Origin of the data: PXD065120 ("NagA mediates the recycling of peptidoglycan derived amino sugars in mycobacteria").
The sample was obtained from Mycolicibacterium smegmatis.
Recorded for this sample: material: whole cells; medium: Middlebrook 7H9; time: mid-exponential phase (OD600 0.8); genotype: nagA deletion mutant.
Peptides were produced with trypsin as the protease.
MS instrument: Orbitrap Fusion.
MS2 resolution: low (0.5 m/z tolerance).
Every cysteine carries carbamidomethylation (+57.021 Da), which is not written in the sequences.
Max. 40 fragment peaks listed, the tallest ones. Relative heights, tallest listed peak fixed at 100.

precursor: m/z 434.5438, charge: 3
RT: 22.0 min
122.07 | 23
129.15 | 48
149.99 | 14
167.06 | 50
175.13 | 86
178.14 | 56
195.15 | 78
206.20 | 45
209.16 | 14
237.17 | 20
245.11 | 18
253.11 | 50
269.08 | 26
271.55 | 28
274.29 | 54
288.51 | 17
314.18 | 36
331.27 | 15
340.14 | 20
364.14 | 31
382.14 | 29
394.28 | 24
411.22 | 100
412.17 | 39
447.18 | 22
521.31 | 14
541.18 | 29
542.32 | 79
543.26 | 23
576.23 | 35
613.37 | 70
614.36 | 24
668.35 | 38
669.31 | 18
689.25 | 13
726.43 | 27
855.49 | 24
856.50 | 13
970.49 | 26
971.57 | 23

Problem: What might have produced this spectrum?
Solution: GHHDELAMHVR [0.99]

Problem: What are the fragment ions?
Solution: 167.06 is a2 or b3++, 175.13 is y1, 195.15 is b2, 206.20 is y3++, 274.29 is y2, 288.51 is b5++, 314.18 is b3-H2O, 364.14 is y6++, 394.28 is y3-NH3, 411.22 is y3, 412.17 is y3 13C, 447.18 is b4, 542.32 is y4, 543.26 is y4 13C, 576.23 is b5, 613.37 is y5, 614.36 is y5 13C, 689.25 is b6, 726.43 is y6, 855.49 is y7, 856.50 is y7 13C, 970.49 is y8